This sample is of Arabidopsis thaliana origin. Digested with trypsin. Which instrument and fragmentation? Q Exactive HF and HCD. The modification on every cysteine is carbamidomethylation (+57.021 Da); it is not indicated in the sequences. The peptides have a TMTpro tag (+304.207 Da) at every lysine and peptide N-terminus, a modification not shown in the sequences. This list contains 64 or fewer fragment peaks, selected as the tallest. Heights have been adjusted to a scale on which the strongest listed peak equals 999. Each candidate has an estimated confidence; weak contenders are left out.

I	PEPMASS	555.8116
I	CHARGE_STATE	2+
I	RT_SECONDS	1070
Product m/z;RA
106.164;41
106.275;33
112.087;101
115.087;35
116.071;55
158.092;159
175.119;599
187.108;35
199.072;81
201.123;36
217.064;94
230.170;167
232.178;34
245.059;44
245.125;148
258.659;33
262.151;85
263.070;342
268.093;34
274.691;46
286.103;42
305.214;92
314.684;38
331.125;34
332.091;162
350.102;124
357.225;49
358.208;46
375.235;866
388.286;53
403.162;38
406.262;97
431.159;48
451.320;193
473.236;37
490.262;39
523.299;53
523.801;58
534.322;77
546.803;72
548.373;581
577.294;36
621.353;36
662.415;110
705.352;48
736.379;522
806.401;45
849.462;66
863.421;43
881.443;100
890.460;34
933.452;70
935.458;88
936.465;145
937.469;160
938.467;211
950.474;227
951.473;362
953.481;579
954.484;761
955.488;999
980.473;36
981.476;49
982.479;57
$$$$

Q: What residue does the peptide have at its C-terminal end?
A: It is arginine (R).

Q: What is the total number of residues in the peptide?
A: 7 amino acid residues.

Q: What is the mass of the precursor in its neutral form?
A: 1109.609 Da, obtained as 2 × (m/z − 1.00728).

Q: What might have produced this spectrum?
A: TQSDLSR [strong, 90%]

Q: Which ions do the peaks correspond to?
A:
  175.119 y1
  262.151 y2
  375.235 y3
  490.262 y4
  577.294 y5
  705.352 y6
  406.262 b1
  534.322 b2
  621.353 b3
  736.379 b4
  849.462 b5
  158.092 y1-NH3
  245.125 y2-NH3
  357.225 y3-H2O
  358.208 y3-NH3
  473.236 y4-NH3
  546.803 prec-H2O++
  331.125 internal QSD
  112.087 imm R-NH3
  305.214 tag ion

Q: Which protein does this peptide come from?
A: Zinc finger BED domain-containing protein DAYSLEEPER (HAT, Q9M2N5), residues 473 to 479 (not unique: other genes encoding it, 2).

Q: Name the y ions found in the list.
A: y1, y2, y3, y4, y5 and y6.